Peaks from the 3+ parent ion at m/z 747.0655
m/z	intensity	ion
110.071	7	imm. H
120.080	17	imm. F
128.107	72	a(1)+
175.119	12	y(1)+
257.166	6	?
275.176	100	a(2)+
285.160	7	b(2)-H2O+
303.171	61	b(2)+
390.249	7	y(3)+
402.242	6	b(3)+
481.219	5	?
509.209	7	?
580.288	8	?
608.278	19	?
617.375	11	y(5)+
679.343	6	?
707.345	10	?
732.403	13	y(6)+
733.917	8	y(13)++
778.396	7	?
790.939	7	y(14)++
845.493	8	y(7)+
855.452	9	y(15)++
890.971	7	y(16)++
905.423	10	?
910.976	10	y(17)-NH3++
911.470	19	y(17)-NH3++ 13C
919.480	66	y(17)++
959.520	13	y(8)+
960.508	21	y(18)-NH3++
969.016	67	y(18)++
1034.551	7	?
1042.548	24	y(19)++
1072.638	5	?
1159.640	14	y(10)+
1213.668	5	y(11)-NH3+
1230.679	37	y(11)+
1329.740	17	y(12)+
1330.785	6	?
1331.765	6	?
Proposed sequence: [Acetyl]-LFVGAENHVASLNLDNISKR (very high, 99%)
Modified residues: acetylation on the N-terminus
Error: -0.5 ppm
Measured neutral mass: 2238.175 Da

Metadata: Organism: Homo sapiens. Proteins were cut into peptides with trypsin. The data were collected using HCD fragmentation.